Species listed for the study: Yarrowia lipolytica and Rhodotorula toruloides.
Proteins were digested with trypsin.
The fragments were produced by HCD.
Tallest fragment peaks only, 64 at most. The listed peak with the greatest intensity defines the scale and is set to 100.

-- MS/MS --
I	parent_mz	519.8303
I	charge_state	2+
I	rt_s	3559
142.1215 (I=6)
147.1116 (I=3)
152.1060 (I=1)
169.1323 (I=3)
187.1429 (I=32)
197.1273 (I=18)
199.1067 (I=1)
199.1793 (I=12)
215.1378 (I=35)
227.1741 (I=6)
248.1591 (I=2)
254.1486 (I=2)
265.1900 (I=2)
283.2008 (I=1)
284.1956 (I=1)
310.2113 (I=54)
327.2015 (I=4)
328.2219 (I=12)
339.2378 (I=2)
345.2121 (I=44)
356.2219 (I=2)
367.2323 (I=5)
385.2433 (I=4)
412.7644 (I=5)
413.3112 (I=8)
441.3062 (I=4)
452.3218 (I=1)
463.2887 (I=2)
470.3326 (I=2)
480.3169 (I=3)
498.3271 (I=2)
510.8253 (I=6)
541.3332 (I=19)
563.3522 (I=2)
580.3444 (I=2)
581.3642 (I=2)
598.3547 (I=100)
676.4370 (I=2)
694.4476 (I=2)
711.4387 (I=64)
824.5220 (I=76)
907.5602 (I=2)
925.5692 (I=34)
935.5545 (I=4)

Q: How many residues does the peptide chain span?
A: It has 10 residues.

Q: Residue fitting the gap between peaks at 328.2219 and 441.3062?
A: Gap 113.0843: leucine or isoleucine (L/I), residue mass 113.0841.

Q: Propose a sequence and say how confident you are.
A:
#1 ITLIGPVPTK - 99%

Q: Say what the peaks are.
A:
y_1+ 147.11
y_2+ 248.16
y_3+ 345.21
y_5+ 541.33
y_6+ 598.35
y_7+ 711.44
y_7++ 356.22
y_8+ 824.52
y_8++ 412.76
y_9+ 925.57
y_9++ 463.29
b_2+ 215.14
b_3+ 328.22
b_4+ 441.31
b_5+ 498.33
b_7+ 694.45
y_3-H2O+ 327.20
y_6-H2O+ 580.34
y_9-H2O+ 907.56
b_2-H2O+ 197.13
b_3-H2O+ 310.21
b_5-H2O+ 480.32
b_7-H2O+ 676.44
a_2+ 187.14
a_4+ 413.31
a_5+ 470.33
precursor-H2O++ 510.83
int(PT) 199.11
int(LI-CO) 199.18
int(LI) 227.17
int(GPV) 254.15
int(LIG) 284.20
int(IGPV) 367.23
int(TLIG) 385.24

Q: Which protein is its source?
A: PrpF protein (FGENESH: predicted gene_16.120, A0A0K3CQF9, Rhodotorula toruloides), residues 314 to 323.

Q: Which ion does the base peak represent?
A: The peak at m/z 598.3547 is the ion y_6+, which here means the last 6 residues (GPVPTK), charge 1+.